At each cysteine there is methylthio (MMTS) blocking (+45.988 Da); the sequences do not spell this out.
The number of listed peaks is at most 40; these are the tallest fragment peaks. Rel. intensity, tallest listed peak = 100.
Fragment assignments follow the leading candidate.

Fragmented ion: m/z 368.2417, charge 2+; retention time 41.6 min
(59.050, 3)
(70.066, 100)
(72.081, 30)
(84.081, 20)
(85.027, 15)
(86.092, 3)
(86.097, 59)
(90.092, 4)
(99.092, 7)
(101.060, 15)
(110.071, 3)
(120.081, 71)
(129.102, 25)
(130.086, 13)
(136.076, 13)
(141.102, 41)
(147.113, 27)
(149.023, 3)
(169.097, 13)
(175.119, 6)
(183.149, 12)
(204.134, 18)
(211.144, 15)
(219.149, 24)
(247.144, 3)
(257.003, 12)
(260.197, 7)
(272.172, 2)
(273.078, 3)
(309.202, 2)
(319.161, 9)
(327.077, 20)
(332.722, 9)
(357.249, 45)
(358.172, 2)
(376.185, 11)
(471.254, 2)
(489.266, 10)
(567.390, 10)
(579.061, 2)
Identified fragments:
147.113,y(1) +K
260.197,y(2) +L
357.249,y(3) +P
567.390,y(5) +PI
332.722,y(6)(2+) +P
169.097,b(2) +AP
129.102,y(1)-H2O
130.086,y(1)-NH3
141.102,a(2)
183.149,PI-CO internal
211.144,PI internal
70.066,P immonium
84.081,K-NH3 immonium
86.097,L/I immonium
Ranking:
- APPIPLK: fairly high
Formula: C36H62N8O8 | Precursor error: -0.3 ppm | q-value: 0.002 | Observed mass: 734.469 Da | Order not shown by the fragments: P3-I4

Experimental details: The sample originates from Homo sapiens. Sample conditions: strain: HEK293T; material: cells (anti-FLAG immunoprecipitate); treatment: empty vector control; time: 48 h after transfection; extract: glycine eluate, trypsin digest. Enzymatic digestion was performed using trypsin. Acquisition details: instrument Q Exactive, fragmentation HCD.